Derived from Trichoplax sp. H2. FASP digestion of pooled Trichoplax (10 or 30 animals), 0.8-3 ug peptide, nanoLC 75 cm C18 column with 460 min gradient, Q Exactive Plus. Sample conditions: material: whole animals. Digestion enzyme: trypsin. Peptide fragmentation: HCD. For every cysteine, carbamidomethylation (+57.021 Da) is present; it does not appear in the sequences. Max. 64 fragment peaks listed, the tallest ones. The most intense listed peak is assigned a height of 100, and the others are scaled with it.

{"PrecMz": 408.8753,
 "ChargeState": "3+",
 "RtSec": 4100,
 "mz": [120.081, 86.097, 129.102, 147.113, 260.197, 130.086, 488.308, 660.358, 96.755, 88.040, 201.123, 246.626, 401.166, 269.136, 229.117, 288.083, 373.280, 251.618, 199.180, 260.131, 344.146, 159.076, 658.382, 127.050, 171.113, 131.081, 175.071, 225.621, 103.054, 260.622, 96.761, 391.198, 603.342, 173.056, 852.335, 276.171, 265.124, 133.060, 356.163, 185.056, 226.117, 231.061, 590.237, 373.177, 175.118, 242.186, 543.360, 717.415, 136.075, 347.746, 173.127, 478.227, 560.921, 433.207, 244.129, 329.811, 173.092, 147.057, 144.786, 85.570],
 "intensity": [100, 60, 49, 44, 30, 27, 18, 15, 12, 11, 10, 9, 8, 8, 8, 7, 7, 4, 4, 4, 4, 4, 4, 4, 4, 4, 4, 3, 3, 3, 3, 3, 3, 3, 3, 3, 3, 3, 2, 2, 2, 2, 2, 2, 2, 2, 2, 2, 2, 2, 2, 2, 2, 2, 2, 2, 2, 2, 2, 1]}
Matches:
1) FKDSSGDDIIK - 99%
Theoretical neutral mass: 1223.6034 Da
Matched intensity: 78%
Cleavages seen: 8 of 10
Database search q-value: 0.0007
Observed mass: 1223.604 Da
Peak labels: 120.081 [immonium F], 86.097 [immonium L/I], 129.102 [y1-18], 147.113 [y1], 260.197 [y2], 130.086 [y1-17], 488.308 [y4], 660.358 [y6], 88.040 [immonium D], 201.123 [int(DI-28)], 401.166 [int(GDDI)], 229.117 [int(DI)], 288.083 [int(GDD)], 373.280 [y3], 344.146 [int(DDI)], 175.071 [int(SS)], 391.198 [b3], 173.056 [int(GD)], 852.335 [b8], 276.171 [b2], 231.061 [int(DD)], 242.186 [y2-18], 478.227 [b4], 244.129 [int(KD)]